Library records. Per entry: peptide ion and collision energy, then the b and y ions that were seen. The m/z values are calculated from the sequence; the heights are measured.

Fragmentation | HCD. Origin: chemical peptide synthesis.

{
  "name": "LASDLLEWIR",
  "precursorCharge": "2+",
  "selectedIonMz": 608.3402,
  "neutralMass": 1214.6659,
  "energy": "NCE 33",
  "mz": [175.119, 185.128, 272.160, 288.203, 387.187, 474.282, 500.271, 603.325, 716.409, 829.493, 928.477, 944.520, 1031.552, 1102.589],
  "intensity": [19, 36, 4, 7, 11, 26, 4, 43, 52, 36, 1, 23, 100, 35],
  "ion": ["y1", "b2", "b3", "y2", "b4", "y3", "b5", "y4", "y5", "y6", "b8", "y7", "y8", "y9"]
}

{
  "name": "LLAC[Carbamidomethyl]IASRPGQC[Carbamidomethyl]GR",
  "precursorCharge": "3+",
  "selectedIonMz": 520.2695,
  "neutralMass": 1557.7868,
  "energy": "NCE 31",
  "mz": [175.119, 227.175, 232.140, 289.129, 298.213, 392.171, 415.706, 458.243, 459.222, 494.741, 520.289, 551.283, 631.298, 666.817, 674.304, 723.359, 729.396, 917.437, 988.474],
  "intensity": [41, 23, 2, 1, 3, 1, 2, 3, 6, 20, 100, 26, 32, 96, 10, 15, 1, 1, 1],
  "ion": ["y1", "b2", "y2", "y5^2", "b3", "y3", "y7^2", "b4", "y8^2", "y9^2", "b10^2", "y10^2", "y11^2", "y12^2", "y6", "y13^2", "b7", "y8", "y9"]
}

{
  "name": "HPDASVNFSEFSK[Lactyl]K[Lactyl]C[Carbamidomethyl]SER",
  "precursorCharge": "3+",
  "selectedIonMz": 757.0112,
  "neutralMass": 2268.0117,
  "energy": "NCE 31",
  "mz": [175.119, 196.100, 304.162, 391.194, 421.183, 434.701, 478.217, 508.215, 607.283, 657.803, 721.326, 774.854, 831.875, 859.905, 868.395, 939.920, 1084.469, 1185.557, 1231.538, 1314.599, 1518.686],
  "intensity": [100, 2, 11, 35, 16, 7, 3, 13, 19, 17, 93, 7, 5, 7, 28, 3, 15, 1, 18, 4, 3],
  "ion": ["y1", "y3^2", "y2", "y3", "b4", "b8^2", "b9^2", "b5", "b6", "y9^2", "b7", "y11^2", "y12^2", "b14^2", "b8", "b15^2", "b10", "y8", "b11", "y9", "b13"]
}

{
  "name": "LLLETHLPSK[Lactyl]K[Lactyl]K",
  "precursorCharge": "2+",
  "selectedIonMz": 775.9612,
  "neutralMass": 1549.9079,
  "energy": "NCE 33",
  "mz": [147.113, 227.175, 340.259, 347.229, 469.302, 491.290, 541.814, 547.345, 606.335, 634.377, 662.877, 707.409, 719.419, 731.430, 820.493, 844.514, 981.573, 1082.620, 1211.663, 1324.747],
  "intensity": [16, 42, 6, 27, 4, 3, 6, 4, 4, 7, 19, 24, 10, 100, 24, 34, 23, 23, 12, 11],
  "ion": ["y1", "b2", "b3", "y2", "b4", "y7^2", "y8^2", "y3", "y9^2", "y4", "y10^2", "b6", "y11^2", "y5", "b7", "y6", "y7", "y8", "y9", "y10"]
}

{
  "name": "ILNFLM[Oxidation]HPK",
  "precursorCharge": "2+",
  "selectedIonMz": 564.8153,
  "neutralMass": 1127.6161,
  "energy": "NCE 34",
  "mz": [147.113, 227.175, 244.166, 341.218, 381.224, 394.710, 451.731, 488.287, 508.273, 528.260, 641.344, 788.412, 902.455, 1015.539],
  "intensity": [23, 46, 49, 18, 31, 6, 11, 5, 11, 25, 38, 47, 100, 20],
  "ion": ["y1", "b2", "y2", "b3", "y3", "y6^2", "y7^2", "b4", "y8^2", "y4", "y5", "y6", "y7", "y8"]
}

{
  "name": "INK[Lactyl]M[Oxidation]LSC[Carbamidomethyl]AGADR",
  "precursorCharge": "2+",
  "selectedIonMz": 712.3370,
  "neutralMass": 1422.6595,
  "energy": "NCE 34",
  "mz": [175.119, 228.134, 290.146, 361.183, 418.204, 428.250, 489.242, 575.286, 996.424],
  "intensity": [94, 43, 25, 15, 60, 100, 55, 33, 9],
  "ion": ["y1", "b2", "y2", "y3", "y4", "b3", "y5", "b4", "y9"]
}